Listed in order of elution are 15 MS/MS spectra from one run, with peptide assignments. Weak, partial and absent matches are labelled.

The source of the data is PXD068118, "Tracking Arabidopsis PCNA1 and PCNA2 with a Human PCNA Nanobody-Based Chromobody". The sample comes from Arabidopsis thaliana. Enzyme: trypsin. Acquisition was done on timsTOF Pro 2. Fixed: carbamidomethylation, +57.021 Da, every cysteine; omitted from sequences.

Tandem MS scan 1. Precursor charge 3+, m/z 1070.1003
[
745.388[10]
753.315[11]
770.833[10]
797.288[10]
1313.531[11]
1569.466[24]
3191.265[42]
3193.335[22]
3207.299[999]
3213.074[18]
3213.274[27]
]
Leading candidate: GGQGHGCVSGGQPSGCGQPESN[Deamidated]PCSQSYSQR
Probability: 0.15
Close rivals: GGQGHGCVSGGQPSGCGQPESNPCSQSYSQ[Deamidated]R (confidence 0.10); GGQGHGCVSGGQPSGCGQPESNPCSQ[Deamidated]SYSQR (confidence 0.10); GGQGHGCVSGGQPSGCGQPESNPCSQSYSQR selected as M+1 (confidence 0.10)
Assignments under the best match: b8 753.315 | y13^2 770.833

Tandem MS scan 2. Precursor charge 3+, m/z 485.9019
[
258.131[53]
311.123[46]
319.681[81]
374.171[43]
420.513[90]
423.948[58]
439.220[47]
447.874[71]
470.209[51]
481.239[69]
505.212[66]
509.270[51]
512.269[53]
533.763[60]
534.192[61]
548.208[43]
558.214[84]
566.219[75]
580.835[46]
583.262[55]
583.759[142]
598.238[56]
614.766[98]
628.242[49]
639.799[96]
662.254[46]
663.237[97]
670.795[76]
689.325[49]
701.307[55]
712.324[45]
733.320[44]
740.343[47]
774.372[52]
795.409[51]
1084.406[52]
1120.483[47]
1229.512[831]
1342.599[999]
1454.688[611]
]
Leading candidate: no peptide assigned

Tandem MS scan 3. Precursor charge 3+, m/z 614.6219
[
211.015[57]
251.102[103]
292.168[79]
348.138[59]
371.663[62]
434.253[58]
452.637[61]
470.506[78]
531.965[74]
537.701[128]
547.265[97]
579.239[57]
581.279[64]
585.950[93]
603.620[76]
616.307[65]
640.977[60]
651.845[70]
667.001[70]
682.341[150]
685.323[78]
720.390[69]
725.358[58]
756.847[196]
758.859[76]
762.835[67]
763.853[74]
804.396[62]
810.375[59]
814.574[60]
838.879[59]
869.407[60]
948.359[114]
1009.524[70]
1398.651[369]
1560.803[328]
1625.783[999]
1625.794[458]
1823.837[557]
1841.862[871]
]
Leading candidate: SELNNM[Oxidation]QDLVEDYKK
Probability: 0.60
Close rivals: n/a
Assignments: y5 682.341 | y12^2 756.847 | y13-H2O^2 804.396 | y14-NH3^2 869.407 | b8 948.359 | y8 1009.524 | y11 1398.651 | y13 1625.783 | p 1841.862

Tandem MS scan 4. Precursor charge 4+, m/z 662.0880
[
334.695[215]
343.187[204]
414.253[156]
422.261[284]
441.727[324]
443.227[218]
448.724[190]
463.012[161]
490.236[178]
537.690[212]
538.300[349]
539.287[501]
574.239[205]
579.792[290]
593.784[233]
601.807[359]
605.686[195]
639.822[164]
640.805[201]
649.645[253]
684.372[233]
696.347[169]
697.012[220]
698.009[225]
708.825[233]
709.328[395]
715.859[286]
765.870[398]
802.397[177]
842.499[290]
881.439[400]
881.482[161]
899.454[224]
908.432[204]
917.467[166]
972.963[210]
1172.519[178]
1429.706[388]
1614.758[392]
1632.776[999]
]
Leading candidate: QISNLQQSISDAEQRGEN[Deamidated]ALKDAK selected as M+1
Probability: 0.50
Close rivals: n/a
Assignments: b4 443.227 | b5-H2O 538.300 | b5-NH3 539.287 | y21^4 579.792 | b6 684.372 | y19^3 697.012 | y13^2 715.859 | b8-H2O 881.439 | b8 899.454 | y17-NH3^2 908.432 | y15-H2O 1614.758 | y15 1632.776

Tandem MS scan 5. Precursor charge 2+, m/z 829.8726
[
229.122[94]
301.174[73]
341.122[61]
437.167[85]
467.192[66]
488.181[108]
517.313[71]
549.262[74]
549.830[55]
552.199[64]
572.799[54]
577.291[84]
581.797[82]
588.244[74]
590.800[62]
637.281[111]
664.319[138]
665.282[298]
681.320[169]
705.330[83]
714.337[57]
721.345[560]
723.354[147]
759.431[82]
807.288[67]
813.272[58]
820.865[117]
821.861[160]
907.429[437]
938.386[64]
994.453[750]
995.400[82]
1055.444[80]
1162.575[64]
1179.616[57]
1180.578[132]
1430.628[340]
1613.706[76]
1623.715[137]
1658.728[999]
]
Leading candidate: LDTGN[Deamidated]YSWGSEATTR
Probability: 0.75
Close rivals: n/a
Assignments: b2 229.122 | internal TGN[Deamidated]Y 437.167 | y5 577.291 | a6 637.281 | y6 664.319 | b6 665.282 | y7 721.345 | p-H2O^2 820.865 | y8 907.429 | b8 938.386 | y9 994.453 | b9 995.400 | y13 1430.628 | p 1658.728

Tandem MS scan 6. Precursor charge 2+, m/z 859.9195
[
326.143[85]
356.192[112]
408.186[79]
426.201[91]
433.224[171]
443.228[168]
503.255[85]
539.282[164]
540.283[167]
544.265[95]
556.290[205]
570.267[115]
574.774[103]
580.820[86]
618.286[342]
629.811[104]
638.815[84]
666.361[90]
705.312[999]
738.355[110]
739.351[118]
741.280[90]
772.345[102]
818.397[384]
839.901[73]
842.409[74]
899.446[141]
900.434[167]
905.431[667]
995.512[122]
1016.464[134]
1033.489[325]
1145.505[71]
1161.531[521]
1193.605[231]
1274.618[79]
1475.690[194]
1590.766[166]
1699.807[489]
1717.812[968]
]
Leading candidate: QISNLQ[Deamidated]QSISDAEQR selected as M+1
Probability: 0.80
Close rivals: QISNLQQ[Deamidated]SISDAEQR selected as M+1 (confidence 0.10)
Assignments under the best match: b4-NH3 426.201 | b4 443.228 | y4 503.255 | b5-NH3 539.282 | b5-NH3 M+1 540.283 | y5 618.286 | y6 705.312 | y7 818.397 | b8 900.434 | y8 905.431 | b9-H2O 995.512 | y9-NH3 1016.464 | y9 1033.489 | y10-NH3 1145.505

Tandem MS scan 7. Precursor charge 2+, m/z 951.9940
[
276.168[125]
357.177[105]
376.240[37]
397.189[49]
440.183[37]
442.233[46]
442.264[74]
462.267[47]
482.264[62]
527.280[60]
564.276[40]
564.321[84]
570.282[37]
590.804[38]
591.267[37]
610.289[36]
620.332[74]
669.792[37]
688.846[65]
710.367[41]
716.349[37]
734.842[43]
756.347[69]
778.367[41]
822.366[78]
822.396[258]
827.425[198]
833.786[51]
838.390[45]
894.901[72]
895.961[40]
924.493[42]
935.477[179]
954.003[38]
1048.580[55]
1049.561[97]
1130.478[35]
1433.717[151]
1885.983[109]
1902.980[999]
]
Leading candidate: LDQIGN[Deamidated]GGVIIDSGTSVTR
Probability: 0.90
Close rivals: n/a
Assignments: y2 276.168 | b3 357.177 | y4 462.267 | b5 527.280 | y6 620.332 | y14^2 688.846 | b8 756.347 | y8 822.396 | b9-NH3 838.390 | y9 935.477 | y10 1048.580 | y15 1433.717 | p 1902.980

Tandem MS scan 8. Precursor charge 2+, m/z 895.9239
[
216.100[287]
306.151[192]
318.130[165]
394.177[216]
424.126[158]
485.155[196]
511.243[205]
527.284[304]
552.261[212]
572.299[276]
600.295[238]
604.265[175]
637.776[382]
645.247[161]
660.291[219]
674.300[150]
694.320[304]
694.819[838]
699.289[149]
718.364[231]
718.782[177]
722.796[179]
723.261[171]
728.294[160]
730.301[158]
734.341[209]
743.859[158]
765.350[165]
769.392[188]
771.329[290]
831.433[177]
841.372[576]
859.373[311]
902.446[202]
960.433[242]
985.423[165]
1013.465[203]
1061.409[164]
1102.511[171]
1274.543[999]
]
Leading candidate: TLASDDGGAATAAGDLVSGAA
Probability: 0.85
Close rivals: n/a
Assignments: internal SGA 216.100 | b7 660.291 | b8-H2O 699.289 | y10 831.433 | b10-H2O 841.372 | b10 859.373 | b11 960.433 | b12-H2O 1013.465 | b13 1102.511 | b15 1274.543

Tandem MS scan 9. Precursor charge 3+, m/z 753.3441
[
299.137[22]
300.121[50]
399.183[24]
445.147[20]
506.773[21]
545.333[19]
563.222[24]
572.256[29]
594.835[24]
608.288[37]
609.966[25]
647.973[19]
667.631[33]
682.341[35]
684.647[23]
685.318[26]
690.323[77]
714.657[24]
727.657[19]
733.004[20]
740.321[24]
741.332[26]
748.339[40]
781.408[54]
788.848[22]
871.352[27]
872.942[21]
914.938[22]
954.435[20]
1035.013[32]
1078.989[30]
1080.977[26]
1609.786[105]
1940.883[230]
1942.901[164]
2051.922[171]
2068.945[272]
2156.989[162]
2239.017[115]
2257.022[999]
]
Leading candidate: TSQ[Deamidated]N[Deamidated]SELNNMQDLVEDYKK
Probability: 0.25
Close rivals: TSQN[Deamidated]SELNNMQDLVEDYKK selected as M+1 (confidence 0.15); TSQNSELN[Deamidated]N[Deamidated]MQDLVEDYKK (confidence 0.05); TSQN[Deamidated]SELN[Deamidated]NMQDLVEDYKK (confidence 0.05)
Assignments under the best match: b3-H2O 300.121 | y5 682.341 | y6 781.408 | y18^2 1078.989 | y13 1609.786 | y16 1940.883 | y17-H2O 2051.922 | y18 2156.989

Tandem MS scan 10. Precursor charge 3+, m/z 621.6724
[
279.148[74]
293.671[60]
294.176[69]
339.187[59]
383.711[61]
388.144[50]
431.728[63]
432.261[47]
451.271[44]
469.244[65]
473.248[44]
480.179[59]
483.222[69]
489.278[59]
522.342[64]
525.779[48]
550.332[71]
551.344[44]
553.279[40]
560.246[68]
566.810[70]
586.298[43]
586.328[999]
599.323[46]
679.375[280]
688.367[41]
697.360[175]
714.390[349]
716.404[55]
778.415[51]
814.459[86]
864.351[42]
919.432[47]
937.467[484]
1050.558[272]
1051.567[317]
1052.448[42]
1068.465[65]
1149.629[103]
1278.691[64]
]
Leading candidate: LVFEPQVIEWQ[Deamidated]KAFK
Probability: 0.35
Close rivals: n/a
Assignments: y2 294.176 | y7^2 469.244 | b4 489.278 | y8^2 525.779 | y9-NH3^2 566.810 | b5 586.328 | b6-NH3 697.360 | b6 714.390 | y7 937.467 | y8 1050.558 | y8 M+1 1051.567 | y9 1149.629

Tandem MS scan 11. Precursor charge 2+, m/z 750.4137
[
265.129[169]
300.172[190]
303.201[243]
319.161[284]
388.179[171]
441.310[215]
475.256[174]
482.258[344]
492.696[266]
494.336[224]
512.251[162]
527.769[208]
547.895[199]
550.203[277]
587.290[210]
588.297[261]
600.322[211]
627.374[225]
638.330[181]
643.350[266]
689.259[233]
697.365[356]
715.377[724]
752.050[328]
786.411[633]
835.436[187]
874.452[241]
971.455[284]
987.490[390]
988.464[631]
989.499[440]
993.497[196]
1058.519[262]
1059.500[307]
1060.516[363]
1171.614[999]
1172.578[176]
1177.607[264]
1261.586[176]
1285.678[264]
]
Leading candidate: TIILAN[Deamidated]SAPWIN[Deamidated]GK
Probability: 0.55
Close rivals: TIILANSAPWIN[Deamidated]GK selected as M+1 (confidence 0.40)
Assignments under the best match: y3 319.161 | b4 441.310 | b5-H2O 494.336 | internal PWIN[Deamidated] 512.251 | b6 627.374 | y12^2 643.350 | b7-NH3 697.365 | y6 715.377 | y7 786.411 | y9-NH3 971.455 | y9 988.464 | y10 1059.500 | y11 1172.578 | y12 1285.678

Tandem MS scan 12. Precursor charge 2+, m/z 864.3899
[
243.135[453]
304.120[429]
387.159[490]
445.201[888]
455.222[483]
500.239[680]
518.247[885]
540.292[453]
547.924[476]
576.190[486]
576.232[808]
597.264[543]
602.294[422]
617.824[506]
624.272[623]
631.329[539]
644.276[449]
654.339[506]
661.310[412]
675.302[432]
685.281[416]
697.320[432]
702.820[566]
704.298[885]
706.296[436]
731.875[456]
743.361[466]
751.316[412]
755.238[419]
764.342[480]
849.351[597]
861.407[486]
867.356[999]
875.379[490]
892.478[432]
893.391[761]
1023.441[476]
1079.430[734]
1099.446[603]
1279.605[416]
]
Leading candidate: SDLEMQYETLQEEL
Probability: 0.90
Close rivals: n/a
Assignments: y2-H2O 243.135 | b4 445.201 | y4-H2O 500.239 | y4 518.247 | b5 576.232 | y5 631.329 | b6 704.298 | b7-H2O 849.351 | y7 861.407 | b7 867.356 | b9-H2O 1079.430

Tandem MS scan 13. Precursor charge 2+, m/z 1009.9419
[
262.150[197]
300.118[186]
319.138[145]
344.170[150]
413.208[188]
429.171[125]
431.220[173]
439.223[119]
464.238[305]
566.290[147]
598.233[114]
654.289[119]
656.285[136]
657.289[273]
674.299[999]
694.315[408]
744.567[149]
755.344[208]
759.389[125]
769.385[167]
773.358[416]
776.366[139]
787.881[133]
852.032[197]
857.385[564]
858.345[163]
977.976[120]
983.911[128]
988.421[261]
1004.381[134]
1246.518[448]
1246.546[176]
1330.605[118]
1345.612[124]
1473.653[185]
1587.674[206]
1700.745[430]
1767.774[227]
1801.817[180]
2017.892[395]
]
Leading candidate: DTTLN[Deamidated]GAVEQMYTEMASR selected as M+1
Probability: 0.55
Close rivals: DTTLN[Deamidated]GAVEQ[Deamidated]MYTEMASR (confidence 0.25); DTTLNGAVEQ[Deamidated]MYTEMASR selected as M+1 (confidence 0.10)
Assignments under the best match: y2 262.150 | b3-H2O 300.118 | b4-H2O 413.208 | b4 431.220 | b7-H2O 656.285 | b7-H2O M+1 657.289 | b7 674.299 | y6 694.315 | b8-H2O 755.344 | b8 773.358 | y7 857.385 | y8 988.421 | y14 1587.674 | y15 1700.745 | y16 1801.817 | p 2017.892

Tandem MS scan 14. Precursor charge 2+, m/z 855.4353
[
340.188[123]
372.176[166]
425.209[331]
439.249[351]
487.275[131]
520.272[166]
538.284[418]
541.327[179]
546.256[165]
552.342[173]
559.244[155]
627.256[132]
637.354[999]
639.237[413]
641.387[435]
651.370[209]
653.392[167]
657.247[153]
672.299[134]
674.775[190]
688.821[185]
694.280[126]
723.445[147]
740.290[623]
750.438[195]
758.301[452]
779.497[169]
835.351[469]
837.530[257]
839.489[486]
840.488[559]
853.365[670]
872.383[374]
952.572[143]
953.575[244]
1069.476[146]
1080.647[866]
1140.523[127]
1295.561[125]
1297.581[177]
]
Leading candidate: ENYSYTLPTPELVLA
Probability: 0.90
Close rivals: n/a
Assignments: internal PEL 340.188 | internal PTPEL 538.284 | internal PELVL 552.342 | internal PTPELV 637.354 | b5-H2O 639.237 | y6 641.387 | b5 657.247 | b6-H2O 740.290 | b6 758.301 | y8 839.489 | b7-H2O 853.365 | y9 952.572 | b9 1069.476 | b11 1295.561

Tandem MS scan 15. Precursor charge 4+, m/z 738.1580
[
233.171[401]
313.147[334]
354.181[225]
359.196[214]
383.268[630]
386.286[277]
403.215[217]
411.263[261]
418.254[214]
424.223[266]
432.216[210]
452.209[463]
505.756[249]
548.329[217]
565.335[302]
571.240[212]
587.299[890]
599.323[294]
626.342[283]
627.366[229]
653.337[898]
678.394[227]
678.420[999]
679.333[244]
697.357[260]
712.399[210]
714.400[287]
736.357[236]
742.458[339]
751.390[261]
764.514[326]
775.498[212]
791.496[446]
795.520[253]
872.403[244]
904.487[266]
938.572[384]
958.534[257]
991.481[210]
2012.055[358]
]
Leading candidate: PVAPTVLIFPPAADQVATGTVTIVCVANK
Probability: 0.60
Close rivals: n/a
Assignments: internal TGTV 359.196 | internal PTVL 411.263 | b6 565.335 | b7 678.420 | b8 791.496 | y8 904.487 | b9 938.572 | y20 2012.055